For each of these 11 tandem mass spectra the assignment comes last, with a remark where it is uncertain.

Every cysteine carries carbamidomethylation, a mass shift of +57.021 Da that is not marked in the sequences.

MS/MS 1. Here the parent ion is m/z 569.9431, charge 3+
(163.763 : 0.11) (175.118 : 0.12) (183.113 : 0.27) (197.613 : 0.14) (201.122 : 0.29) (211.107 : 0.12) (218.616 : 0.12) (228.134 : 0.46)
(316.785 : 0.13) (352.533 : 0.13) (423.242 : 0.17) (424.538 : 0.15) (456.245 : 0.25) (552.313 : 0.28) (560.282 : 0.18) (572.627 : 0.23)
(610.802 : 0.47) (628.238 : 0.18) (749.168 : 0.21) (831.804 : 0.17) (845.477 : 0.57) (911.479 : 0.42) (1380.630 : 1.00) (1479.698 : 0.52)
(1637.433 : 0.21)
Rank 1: EVVCTNCPTGTTGK(+28.03)R - very low, 35%; else anything else - medium, 65%
Assigned peaks:
  175.12 y1
  201.12 a2
  211.11 b2-H2O
  423.24 y8++
  560.28 y10++
  610.80 y11++
  845.48 y8
  1380.63 y12
  1479.70 y13

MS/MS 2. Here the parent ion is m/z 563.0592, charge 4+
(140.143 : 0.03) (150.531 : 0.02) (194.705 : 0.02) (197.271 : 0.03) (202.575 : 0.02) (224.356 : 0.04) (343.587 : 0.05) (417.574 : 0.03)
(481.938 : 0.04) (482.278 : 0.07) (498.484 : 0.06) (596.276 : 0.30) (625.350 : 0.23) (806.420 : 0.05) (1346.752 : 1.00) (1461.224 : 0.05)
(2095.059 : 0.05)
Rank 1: K(+14.02)REEAPSLRPAPPPISGGGYR - very low, 20%; else KRE(+14.02)EAPSLRPAPPPISGGGYR - very low, 5%; else KREE(+14.02)APSLRPAPPPISGGGYR - very low, 5%; else anything else - medium, 70%
Too few site-determining ions to place the modification firmly.
Assigned peaks (top candidate):
  481.94 b13+++
  596.28 y6
  625.35 b11++
  806.42 y8
  1346.75 b12

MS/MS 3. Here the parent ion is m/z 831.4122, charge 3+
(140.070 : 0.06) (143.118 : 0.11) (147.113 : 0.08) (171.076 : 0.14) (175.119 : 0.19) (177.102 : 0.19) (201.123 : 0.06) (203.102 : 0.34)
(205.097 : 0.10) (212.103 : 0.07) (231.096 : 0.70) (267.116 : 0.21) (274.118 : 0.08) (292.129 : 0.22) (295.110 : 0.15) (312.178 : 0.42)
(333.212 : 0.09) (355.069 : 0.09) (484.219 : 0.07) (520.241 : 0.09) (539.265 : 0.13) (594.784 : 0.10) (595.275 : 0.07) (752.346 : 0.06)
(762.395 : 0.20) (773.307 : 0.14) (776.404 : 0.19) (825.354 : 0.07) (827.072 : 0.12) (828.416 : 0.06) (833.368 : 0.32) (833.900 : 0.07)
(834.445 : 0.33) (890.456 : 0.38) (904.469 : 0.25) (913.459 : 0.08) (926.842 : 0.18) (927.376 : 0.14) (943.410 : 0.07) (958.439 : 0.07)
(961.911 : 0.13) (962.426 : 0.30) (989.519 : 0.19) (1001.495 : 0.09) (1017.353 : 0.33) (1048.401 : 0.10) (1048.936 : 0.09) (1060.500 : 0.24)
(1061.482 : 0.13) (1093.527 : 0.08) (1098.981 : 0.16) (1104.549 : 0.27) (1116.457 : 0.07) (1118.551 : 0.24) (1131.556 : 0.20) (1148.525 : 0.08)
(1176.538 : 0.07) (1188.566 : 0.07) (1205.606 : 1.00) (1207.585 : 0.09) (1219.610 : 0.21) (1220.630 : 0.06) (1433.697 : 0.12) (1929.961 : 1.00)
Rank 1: TEIDK(+14.02)PSQM(+15.99)QVTDVQDNSISVK - medium, 65%; else TEID(+14.02)KPSQM(+15.99)QVTDVQDNSISVK - very low, 20%; else anything else - very low, 15%
Too few site-determining ions to place the modification firmly.
Assigned peaks (top candidate):
  147.11 y1
  203.10 a2
  231.10 b2
  333.21 y3
  594.78 b10++
  752.35 b13++
  762.40 y7
  890.46 y8
  913.46 b8
  989.52 y9
  1060.50 b9
  1104.55 y10
  1131.56 y20++
  1188.57 b10
  1205.61 y11

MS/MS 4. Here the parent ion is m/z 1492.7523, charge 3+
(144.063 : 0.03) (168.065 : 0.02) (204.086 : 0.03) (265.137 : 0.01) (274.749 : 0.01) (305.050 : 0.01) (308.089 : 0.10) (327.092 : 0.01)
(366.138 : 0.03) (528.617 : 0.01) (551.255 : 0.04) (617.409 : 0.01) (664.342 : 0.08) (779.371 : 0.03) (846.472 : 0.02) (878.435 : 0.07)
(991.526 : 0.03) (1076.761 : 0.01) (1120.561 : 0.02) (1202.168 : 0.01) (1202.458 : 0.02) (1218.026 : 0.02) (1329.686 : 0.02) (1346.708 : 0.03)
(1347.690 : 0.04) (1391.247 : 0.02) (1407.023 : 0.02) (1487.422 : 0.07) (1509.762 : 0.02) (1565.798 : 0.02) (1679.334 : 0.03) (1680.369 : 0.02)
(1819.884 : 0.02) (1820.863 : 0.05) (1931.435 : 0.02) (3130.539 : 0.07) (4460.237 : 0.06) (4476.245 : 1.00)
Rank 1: LGEHNIDVLEGNEQFINAAKIITHPNFN(+0.98)GNTLDNDIMLIK - medium, 75%; else LGEHNIDVLEGNEQFINAAKIITHPN(+0.98)FNGNTLDNDIMLIK - very low, 5%; else anything else - very low, 20%
Too few site-determining ions to place the modification firmly.
Assigned peaks (top candidate):
  551.26 b5
  617.41 y5
  664.34 b6
  779.37 b7
  846.47 y7
  878.44 b8
  991.53 b9
  1120.56 b10
  1329.69 y12-NH3
  1346.71 y12
  1391.25 y25++
  1565.80 b28++
  1819.88 y16
  3130.54 b28
  4476.25 prec

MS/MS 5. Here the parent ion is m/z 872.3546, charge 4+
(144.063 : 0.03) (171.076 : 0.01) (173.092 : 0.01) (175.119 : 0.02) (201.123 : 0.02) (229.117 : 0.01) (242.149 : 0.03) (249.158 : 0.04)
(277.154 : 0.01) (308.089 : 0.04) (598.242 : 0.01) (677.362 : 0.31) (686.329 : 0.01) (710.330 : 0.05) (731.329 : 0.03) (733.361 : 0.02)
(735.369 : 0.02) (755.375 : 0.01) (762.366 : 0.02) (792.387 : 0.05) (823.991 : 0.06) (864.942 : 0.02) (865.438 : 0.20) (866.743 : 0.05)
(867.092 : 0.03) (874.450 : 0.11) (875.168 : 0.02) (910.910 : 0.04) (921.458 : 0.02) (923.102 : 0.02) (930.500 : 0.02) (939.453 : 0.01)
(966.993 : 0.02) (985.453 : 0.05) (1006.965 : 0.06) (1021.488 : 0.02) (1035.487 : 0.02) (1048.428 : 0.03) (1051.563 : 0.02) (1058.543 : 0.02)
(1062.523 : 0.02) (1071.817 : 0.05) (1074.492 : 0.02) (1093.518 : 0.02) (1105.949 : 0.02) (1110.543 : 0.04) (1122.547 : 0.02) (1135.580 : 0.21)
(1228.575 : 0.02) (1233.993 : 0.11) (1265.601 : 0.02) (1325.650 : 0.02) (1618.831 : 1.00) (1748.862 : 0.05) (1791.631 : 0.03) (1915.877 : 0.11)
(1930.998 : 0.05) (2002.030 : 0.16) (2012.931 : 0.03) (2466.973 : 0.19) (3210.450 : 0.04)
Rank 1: ATAESASECLPCDCN(+0.98)GRSQECYFDPELYR - medium, 65%; else ATAESASECLPCDCNGRSQ(+0.98)ECYFDPELYR - very low, 20%; else anything else - very low, 15%
Too few site-determining ions to place the modification firmly.
Assigned peaks (top candidate):
  173.09 b2
  175.12 y1
  677.36 y5
  792.39 y6
  939.45 y7
  1233.99 y19++
  2466.97 y19

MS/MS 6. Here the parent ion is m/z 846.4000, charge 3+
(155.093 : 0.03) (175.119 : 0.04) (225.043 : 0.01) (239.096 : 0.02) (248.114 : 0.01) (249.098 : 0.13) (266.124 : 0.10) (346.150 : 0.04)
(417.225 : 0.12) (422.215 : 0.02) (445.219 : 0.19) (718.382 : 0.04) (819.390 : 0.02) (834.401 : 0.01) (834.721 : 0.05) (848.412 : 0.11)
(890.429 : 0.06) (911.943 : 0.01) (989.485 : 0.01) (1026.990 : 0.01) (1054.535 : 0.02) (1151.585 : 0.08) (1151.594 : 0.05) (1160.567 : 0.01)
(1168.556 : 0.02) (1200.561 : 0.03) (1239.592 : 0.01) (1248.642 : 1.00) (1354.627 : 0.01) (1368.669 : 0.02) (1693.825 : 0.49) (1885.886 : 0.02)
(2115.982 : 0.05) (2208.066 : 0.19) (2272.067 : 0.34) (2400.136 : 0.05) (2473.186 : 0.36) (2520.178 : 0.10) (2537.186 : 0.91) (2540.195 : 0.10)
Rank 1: unknown

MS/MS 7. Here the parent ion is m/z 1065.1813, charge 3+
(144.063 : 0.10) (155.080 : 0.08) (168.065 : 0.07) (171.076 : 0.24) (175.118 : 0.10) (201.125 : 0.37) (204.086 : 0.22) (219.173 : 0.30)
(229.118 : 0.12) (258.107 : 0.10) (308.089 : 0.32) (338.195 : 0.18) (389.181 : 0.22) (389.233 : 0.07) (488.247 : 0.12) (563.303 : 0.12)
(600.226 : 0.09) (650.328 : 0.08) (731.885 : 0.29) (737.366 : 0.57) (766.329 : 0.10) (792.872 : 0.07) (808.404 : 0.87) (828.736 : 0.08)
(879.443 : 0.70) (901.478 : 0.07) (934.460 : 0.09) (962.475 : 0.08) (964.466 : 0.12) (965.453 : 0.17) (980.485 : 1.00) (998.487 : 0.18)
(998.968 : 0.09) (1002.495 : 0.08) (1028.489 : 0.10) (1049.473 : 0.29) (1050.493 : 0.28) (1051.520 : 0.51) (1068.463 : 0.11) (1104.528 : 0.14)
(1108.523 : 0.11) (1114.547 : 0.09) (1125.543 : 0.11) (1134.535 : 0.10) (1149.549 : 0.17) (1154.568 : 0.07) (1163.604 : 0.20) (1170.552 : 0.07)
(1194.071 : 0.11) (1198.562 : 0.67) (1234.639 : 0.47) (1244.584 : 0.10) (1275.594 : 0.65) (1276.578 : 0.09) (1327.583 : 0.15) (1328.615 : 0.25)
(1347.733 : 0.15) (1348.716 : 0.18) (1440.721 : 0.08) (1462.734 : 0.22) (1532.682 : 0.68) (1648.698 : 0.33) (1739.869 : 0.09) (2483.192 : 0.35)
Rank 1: DIK(+14.02)EKLCYVALDFE(+14.02)NEM(+15.99)ATAASSSSLEK - very low, 25%; else DIKEK(+14.02)LCYVALDFE(+14.02)NEM(+15.99)ATAASSSSLEK - very low, 25%; else DIK(+14.02)EKLCYVALDFENE(+14.02)M(+15.99)ATAASSSSLEK - very low, 15%; else DIKEK(+14.02)LCYVALDFENE(+14.02)M(+15.99)ATAASSSSLEK - very low, 15%; else anything else - very low, 20%
Too few site-determining ions to place the modification firmly.
Assigned peaks (top candidate):
  201.13 a2
  229.12 b2
  258.11 int E(+14.02)N
  389.23 y3
  563.30 y5
  650.33 y6
  731.89 b12++
  737.37 y7
  808.40 y8
  879.44 y9
  901.48 b7
  962.48 y10-H2O
  980.49 y10
  998.49 b16++
  1051.52 y11
  1149.55 b19-NH3++
  1163.60 b9
  1198.56 y12
  1234.64 b10
  1327.58 y13
  1347.73 b11
  1462.73 b12

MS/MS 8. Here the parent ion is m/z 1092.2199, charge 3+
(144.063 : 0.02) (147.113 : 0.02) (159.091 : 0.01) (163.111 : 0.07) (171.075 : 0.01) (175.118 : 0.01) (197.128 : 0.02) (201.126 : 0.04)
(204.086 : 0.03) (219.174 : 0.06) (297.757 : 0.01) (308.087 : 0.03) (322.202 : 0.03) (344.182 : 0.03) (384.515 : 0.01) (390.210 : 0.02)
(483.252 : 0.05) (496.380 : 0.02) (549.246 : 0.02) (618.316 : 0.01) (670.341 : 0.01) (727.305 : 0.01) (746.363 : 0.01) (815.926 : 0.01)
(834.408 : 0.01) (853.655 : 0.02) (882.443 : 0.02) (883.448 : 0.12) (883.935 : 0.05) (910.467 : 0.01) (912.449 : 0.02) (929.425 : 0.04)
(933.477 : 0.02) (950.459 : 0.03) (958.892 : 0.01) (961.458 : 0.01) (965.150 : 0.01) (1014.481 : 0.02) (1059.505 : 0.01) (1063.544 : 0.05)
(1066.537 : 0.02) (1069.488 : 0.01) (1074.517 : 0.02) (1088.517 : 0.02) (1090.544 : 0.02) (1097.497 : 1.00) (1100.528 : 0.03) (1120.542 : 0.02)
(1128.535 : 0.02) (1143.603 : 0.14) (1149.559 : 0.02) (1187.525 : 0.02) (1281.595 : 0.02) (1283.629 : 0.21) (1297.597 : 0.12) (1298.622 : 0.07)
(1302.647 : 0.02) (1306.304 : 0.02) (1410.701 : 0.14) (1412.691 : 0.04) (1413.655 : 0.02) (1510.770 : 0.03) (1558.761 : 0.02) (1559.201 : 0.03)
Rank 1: MK(+14.02)EIAEAYLGYPVTNAVITVPAYFNDSQR - very low, 20%; else MKE(+14.02)IAEAYLGYPVTNAVITVPAYFNDSQR - very low, 5%; else MKEIAE(+14.02)AYLGYPVTNAVITVPAYFNDSQR - very low, 5%; else anything else - medium, 70%
Too few site-determining ions to place the modification firmly.
Assigned peaks (top candidate):
  175.12 y1
  197.13 int PV
  390.21 y3
  483.25 int PVTNA
  549.25 y9++
  883.45 b16++
  929.43 y7
  950.46 b8
  1063.54 b9
  1097.50 y9
  1283.63 b11
  1297.60 y11
  1410.70 y12

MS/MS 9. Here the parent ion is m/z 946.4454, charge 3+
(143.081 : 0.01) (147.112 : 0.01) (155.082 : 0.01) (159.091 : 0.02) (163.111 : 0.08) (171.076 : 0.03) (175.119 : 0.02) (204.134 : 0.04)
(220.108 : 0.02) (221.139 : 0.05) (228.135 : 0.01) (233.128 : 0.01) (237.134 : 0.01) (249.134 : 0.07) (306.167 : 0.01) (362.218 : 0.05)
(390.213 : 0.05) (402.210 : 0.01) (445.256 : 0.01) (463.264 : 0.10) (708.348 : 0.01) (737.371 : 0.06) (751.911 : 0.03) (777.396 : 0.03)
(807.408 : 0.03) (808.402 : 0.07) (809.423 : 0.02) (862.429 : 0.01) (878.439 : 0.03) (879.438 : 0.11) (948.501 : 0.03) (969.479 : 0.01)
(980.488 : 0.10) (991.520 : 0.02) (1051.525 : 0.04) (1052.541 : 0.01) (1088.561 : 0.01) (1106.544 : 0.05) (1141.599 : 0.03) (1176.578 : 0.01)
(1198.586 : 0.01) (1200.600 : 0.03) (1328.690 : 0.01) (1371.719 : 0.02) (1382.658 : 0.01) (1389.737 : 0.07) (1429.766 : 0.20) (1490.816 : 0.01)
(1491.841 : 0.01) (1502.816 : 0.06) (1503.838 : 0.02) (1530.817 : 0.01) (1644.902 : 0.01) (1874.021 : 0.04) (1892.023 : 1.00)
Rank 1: EK(+14.02)LCYVALDFEQEM(+15.99)ATAASSSSLEK - medium, 65%; else E(+14.02)KLCYVALDFEQEM(+15.99)ATAASSSSLEK - very low, 25%
Too few site-determining ions to place the modification firmly.
Assigned peaks (top candidate):
  147.11 y1
  708.35 b5
  737.37 y7
  807.41 b6
  808.40 y8
  862.43 y9-NH3
  878.44 b7
  879.44 y9
  980.49 y10
  991.52 b8
  1051.53 y11
  1088.56 b9-H2O
  1106.54 b9
  1382.66 b11

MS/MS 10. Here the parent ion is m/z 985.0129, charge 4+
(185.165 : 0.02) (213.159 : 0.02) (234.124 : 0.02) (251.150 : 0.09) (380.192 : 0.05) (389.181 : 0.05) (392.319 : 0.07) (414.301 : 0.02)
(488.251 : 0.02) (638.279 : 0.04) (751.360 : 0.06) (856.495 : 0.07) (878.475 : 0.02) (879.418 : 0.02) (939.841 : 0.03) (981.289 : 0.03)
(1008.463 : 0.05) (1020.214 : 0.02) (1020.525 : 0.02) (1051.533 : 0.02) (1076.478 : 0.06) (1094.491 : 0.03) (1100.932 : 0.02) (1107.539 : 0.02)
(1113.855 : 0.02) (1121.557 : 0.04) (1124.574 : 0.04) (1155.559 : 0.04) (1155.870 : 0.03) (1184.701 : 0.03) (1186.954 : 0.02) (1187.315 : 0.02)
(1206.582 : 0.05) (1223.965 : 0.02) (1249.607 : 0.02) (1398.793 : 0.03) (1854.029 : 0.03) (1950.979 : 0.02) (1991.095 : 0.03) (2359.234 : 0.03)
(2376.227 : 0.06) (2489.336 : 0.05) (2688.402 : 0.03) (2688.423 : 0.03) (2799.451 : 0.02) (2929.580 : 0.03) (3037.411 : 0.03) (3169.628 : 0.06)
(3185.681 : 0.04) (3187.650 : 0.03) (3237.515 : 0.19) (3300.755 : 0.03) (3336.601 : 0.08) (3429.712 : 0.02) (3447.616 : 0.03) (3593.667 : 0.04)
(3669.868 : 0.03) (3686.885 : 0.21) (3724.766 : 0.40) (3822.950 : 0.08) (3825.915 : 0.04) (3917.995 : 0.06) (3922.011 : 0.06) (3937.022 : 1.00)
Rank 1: LHEEEIQELQAQIQEQHVQIDVDVSK(+14.02)PDLTAALR - very low, 35%; else anything else - medium, 65%
Assigned peaks:
  251.15 b2
  380.19 b3
  638.28 b5
  751.36 b6
  856.50 y8
  879.42 b7
  1008.46 b8
  1020.21 y27+++
  1121.56 b9
  1184.70 y11
  1249.61 b10
  1398.79 y13
  1854.03 y17
  1991.10 y18
  2359.23 y21-NH3
  2376.23 y21
  2489.34 y22
  2688.42 y24
  2799.45 y25-NH3
  2929.58 y26
  3169.63 y28-NH3
  3669.87 y32-NH3
  3686.89 y32
  3937.02 prec

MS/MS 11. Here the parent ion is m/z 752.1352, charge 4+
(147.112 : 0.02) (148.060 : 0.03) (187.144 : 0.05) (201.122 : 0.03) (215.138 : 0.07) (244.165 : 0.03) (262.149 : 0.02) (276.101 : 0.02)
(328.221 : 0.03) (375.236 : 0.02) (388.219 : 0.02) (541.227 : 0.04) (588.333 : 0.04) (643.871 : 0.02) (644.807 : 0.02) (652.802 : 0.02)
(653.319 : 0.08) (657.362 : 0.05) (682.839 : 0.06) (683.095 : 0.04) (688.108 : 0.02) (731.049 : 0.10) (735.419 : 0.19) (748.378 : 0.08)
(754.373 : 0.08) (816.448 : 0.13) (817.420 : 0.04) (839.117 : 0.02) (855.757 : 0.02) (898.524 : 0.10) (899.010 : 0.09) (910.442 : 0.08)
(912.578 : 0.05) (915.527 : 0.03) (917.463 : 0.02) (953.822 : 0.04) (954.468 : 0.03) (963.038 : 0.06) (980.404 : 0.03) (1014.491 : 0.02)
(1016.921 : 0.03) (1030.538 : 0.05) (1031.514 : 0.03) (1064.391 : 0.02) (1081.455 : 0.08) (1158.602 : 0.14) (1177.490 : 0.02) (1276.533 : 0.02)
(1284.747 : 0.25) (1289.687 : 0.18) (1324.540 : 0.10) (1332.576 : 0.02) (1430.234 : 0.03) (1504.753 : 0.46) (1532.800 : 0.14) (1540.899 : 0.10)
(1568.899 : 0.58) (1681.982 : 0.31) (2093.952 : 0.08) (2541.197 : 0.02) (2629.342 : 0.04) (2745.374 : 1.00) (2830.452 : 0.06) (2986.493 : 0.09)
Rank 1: TLLIK(+14.02)TVETRDGQVINETSQHHDDLE - low, 60%; else TLLIKTVE(+14.02)TRDGQVINETSQHHDDLE - very low, 20%; else anything else - very low, 20%
Too few site-determining ions to place the modification firmly.
Assigned peaks (top candidate):
  148.06 y1
  187.14 a2
  201.12 int TV
  215.14 b2
  244.17 int K(+14.02)T
  328.22 b3
  541.23 y9++
  735.42 b13++
  839.12 b22+++
  898.52 b16++
  912.58 b8
  963.04 b17++
  980.40 y8
  1081.46 y9
  1284.75 b11
  1324.54 y11
  1540.90 a14
  1568.90 b14
  1681.98 b15
  2093.95 y18
  2745.37 b24

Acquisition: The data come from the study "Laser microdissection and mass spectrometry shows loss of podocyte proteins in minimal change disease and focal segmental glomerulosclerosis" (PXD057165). Biological source: Homo sapiens. Enzymatic digestion was performed using trypsin. Run on Q Exactive.